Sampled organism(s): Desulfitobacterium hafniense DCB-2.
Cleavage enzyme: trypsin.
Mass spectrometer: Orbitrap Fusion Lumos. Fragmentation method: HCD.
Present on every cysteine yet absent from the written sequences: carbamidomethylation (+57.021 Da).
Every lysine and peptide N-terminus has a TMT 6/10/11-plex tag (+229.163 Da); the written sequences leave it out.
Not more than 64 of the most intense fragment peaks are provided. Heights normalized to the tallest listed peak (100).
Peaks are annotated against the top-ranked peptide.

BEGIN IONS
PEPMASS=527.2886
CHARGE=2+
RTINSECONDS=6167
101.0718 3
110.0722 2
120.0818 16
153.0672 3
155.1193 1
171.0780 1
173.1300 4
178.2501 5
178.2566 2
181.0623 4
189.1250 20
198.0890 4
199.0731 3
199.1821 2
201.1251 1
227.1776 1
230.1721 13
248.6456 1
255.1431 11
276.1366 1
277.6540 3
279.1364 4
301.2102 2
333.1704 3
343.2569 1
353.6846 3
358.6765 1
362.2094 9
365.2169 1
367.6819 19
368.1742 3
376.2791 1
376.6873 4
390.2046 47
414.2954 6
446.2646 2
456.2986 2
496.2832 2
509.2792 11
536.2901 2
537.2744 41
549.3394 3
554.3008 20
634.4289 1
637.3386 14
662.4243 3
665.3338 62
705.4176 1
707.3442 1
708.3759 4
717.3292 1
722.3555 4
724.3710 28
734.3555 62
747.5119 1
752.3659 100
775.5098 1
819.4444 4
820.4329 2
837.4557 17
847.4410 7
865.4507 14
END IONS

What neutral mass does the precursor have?
1052.563 Da, where the mass equals 2 times (m/z − 1.00728).

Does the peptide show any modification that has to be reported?
No modifications to list.

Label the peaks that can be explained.
189.13	y2
390.20	b1
537.27	b2
665.33	b3
752.37	b4
865.45	b5
734.36	b4-H2O
847.44	b5-H2O
362.21	a1
509.28	a2
637.34	a3
724.37	a4
837.46	a5
173.13	internal SL-CO
199.18	internal LL-CO
201.13	internal SL
227.18	internal LL
276.14	internal FQ
101.07	Imm-Q
120.08	Imm-F
230.17	cleaved tag

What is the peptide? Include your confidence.
1. CFQSLLG: strong, 90%

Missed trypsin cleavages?
No, none.

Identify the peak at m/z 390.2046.
You are looking at b1 at m/z 390.2046, which corresponds to the first residue (C), charge 1+.

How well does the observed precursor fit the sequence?
The expected m/z is 527.2837, making the error +9.4 ppm.